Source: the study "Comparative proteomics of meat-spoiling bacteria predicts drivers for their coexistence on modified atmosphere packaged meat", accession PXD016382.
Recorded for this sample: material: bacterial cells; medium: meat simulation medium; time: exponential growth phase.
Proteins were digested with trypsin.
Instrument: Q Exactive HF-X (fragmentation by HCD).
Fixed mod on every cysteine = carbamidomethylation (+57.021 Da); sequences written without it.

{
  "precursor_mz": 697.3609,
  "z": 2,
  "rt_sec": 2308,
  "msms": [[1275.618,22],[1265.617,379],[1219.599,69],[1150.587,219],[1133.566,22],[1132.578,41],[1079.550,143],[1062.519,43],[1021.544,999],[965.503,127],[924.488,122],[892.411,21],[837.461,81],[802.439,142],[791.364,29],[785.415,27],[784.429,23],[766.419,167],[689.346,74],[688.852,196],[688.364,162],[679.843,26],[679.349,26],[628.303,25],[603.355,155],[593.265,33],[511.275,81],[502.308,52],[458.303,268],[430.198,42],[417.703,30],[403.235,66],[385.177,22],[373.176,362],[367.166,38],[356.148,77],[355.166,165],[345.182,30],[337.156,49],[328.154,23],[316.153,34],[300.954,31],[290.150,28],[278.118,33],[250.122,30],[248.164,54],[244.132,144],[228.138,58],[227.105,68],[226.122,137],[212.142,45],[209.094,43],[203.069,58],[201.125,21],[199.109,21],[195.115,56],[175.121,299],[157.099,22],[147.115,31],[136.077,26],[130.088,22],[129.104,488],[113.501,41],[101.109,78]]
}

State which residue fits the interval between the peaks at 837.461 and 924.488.
Subtraction gives 87.027, which matches the residue mass of serine (S) (87.032).

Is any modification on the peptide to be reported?
No reportable modification.

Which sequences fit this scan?
KDEPSAYTVLDR (0.99)

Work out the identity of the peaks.
1021.54 = y(9)+; 1265.62 = y(11)+; 373.18 = b(3)+; 175.12 = y(1)+; 1150.59 = y(10)+; 688.85 = parent-NH3++; 766.42 = y(6)+; 355.17 = b(3)-H2O+; 603.36 = y(5)+; 244.13 = b(2)+; 226.12 = b(2)-H2O+; 924.49 = y(8)+; 511.28 = y(9)++; 837.46 = y(7)+; 101.11 = a(1)+; 356.15 = b(3)-NH3+; 1219.60 = b(11)+; 227.11 = b(2)-NH3+; 403.24 = y(3)+; 502.31 = y(4)+; 1132.58 = y(10)-H2O+; 345.18 = a(3)+; 791.36 = b(7)+; 290.15 = y(2)+; 136.08 = imm(Y); 628.30 = b(6)+; 385.18 = int EPSA; 1133.57 = y(10)-NH3+; 201.13 = int TV; 892.41 = b(8)+